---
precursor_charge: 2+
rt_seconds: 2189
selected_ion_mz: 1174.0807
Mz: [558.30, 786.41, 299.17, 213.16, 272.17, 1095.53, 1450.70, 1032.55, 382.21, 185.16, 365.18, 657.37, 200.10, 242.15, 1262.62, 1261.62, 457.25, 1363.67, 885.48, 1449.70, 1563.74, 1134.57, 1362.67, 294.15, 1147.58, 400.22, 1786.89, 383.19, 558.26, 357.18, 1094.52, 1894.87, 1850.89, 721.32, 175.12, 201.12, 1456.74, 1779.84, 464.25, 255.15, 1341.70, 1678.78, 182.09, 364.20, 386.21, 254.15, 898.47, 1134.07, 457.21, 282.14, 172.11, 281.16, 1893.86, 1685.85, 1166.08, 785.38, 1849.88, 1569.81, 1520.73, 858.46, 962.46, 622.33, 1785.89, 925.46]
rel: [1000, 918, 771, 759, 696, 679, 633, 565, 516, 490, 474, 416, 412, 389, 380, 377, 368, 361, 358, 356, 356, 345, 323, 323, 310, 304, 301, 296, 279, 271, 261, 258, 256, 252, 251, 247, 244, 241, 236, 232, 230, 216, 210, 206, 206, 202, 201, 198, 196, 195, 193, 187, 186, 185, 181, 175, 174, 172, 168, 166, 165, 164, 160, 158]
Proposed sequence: IVLQDTNNSTNDFVEVTANPR, high, 99%
Mods: none
Molecular formula: C99H159N29O37
Calculated mass: 2346.1452 Da
Explained intensity: 46%
Bonds covered: 16 of 20
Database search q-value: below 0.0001
Organism: Flavobacterium johnsoniae
Observed mass: 2346.147 Da
Labelled peaks:
y1	175.12
a2	185.16
b2	213.16
y2-NH3	255.15
y2	272.17
LQD internal	357.18
y3	386.21
y4	457.25
y5	558.30
y6	657.37
y7	786.41
y8	885.48
b8	898.47
y9	1032.55
y10	1147.58
y11	1261.62
y11 13C	1262.62
y12	1362.67
y12 13C	1363.67
y13	1449.70
y14	1563.74
y17	1893.86
y17 13C	1894.87
Another precursor seems to contribute: QAVTVTDLDTDKVIQYTYM[Oxidation]K, 2+, precursor 1174.59. Ions: b2 200.10, y2 294.15, b3 299.17, b4 400.22, y3 457.21, y4 558.26, y5 721.32, y7 962.46, y12 1520.73, y15 1849.88

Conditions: The specimen is from Flavobacterium johnsoniae UW101. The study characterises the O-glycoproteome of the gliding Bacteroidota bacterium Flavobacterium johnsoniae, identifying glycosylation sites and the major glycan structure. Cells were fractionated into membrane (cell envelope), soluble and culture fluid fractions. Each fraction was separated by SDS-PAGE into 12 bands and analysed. Experimental condition: strain: UW101; extract: SDS-PAGE gel bands, trypsin digest. Proteins were subjected to digestion with trypsin. Instrument of acquisition: Orbitrap Fusion Lumos.